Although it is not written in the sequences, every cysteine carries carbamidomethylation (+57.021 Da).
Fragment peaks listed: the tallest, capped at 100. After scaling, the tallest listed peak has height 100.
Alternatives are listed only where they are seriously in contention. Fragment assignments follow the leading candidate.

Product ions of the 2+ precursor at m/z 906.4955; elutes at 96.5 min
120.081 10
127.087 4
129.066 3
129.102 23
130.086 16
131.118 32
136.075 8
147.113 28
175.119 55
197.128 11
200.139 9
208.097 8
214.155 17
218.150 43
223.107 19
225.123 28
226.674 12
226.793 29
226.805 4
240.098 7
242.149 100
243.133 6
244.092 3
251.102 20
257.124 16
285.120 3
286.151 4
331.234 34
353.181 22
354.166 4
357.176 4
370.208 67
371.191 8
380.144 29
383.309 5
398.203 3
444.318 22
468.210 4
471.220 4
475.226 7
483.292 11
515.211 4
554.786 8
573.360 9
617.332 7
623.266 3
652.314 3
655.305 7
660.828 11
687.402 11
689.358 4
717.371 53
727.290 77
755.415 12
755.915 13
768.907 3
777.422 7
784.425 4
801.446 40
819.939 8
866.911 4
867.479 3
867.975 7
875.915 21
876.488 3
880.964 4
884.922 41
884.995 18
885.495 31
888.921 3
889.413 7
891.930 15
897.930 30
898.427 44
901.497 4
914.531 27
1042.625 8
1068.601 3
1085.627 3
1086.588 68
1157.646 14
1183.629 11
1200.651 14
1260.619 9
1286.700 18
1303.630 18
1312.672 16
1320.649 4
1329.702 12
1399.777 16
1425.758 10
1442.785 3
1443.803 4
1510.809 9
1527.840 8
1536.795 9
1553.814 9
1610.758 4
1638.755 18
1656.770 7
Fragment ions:
| m/z | ion |
|---|---|
| 147.11 | y1 +K |
| 218.15 | y2 +A |
| 331.23 | y3 +L |
| 444.32 | y4 +L |
| 573.36 | y5 +E |
| 687.40 | y6 +N |
| 801.45 | y7 +N |
| 914.53 | y8 +L |
| 1085.63 | y9 +K[Carbamyl] |
| 1200.65 | y10 +D |
| 1329.70 | y11 +E |
| 1442.79 | y12 +L |
| 242.15 | b2 +LQ |
| 370.21 | b3 +Q |
| 483.29 | b4 +L |
| 129.10 | y1-H2O |
| 130.09 | y1-NH3 |
| 200.14 | y2-H2O |
| 784.43 | y7-NH3 |
| 1068.60 | y9-NH3 |
| 1183.63 | y10-NH3 |
| 1312.67 | y11-NH3 |
| 1425.76 | y12-NH3 |
| 1553.81 | y13-NH3 |
| 225.12 | b2-NH3 |
| 353.18 | b3-NH3 |
| 554.79 | b9-NH3++ |
| 214.16 | a2 |
| 357.18 | internal-NEL |
| 371.19 | internal-QLE |
| 471.22 | internal-LNNE |
Match: LQQLEDK[Carbamyl]LNNELLAK
Confidence in the match: very likely, 90%
Formula: C78H134N22O27 | Backbone bonds with an ion: 13 of 14 | Protein match: Alpha-1-antiproteinase (SERPINA1, P34955) | Residues: 282-296 | Taxon: Bos taurus | Stretches of unproven order: L1-Q2

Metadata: Species of origin: Homo sapiens. Conditions of this sample: strain: LX-2; material: hepatic stellate cells (live-cell labeling); comparison: 20 µM DP-PT probe versus 20 µM DP-PT probe plus 100 µM DP. Protease for the digest: trypsin. Acquisition details: instrument Q Exactive, fragmentation HCD.